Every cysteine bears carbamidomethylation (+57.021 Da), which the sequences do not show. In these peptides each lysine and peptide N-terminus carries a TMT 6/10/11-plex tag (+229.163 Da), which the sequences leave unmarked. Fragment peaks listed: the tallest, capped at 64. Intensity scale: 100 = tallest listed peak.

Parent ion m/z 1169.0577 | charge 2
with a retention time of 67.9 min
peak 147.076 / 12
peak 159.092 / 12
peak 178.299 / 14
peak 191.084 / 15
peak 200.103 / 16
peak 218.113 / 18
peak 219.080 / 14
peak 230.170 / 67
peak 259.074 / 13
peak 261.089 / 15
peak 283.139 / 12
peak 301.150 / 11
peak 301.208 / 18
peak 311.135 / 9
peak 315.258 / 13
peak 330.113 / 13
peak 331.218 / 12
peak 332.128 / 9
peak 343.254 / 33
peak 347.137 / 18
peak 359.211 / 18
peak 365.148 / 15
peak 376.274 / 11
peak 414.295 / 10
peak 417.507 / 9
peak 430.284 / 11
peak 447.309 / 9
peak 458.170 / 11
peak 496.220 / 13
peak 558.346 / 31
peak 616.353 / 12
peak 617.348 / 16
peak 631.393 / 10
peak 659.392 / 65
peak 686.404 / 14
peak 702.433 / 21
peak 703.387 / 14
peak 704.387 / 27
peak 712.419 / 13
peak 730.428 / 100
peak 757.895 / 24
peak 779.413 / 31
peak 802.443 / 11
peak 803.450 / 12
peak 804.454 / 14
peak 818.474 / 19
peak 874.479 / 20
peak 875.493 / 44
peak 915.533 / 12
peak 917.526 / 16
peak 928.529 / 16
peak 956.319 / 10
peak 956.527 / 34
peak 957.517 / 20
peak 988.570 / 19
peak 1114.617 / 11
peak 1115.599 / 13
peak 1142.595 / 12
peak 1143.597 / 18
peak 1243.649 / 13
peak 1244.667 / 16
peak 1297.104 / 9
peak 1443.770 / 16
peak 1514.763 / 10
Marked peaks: 147.08 is y1 +Q, 218.11 is y2 +A, 365.15 is y3 +M(+15.99), 343.25 is b1 +I, 430.28 is b2 +S, 558.35 is b3 +Q, 659.39 is b4 +T, 730.43 is b5 +A, 956.53 is b7 +PE, 1142.60 is b8 +W, 1243.65 is b9 +T, 200.10 is y2-H2O, 301.15 is y3-CH4SO, 347.14 is y3-H2O, 712.42 is b5-H2O, 315.26 is a1, 631.39 is a4, 702.43 is a5, 928.53 is a7, 332.13 is AME internal, 159.09 is W immonium, 230.17 is tag ion
Candidate peptides:
  ISQTAPEWTAQAMEAQM(+15.99)AQ (tentative)
  ISQTAPEWTAQAM(+15.99)EAQMAQ (speculative)
These differ only in where the modification sits.
Measured neutral mass: 2336.101 Da

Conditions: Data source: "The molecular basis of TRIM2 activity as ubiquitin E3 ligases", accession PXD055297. Species in the dataset: Homo sapiens and Mus musculus. Sample details: method: TMT isobaric labelling, high pH reversed-phase fractionation, nanoLC-MS/MS DDA; fraction: fraction 10. The protease here was trypsin. The spectra were recorded with HCD fragmentation.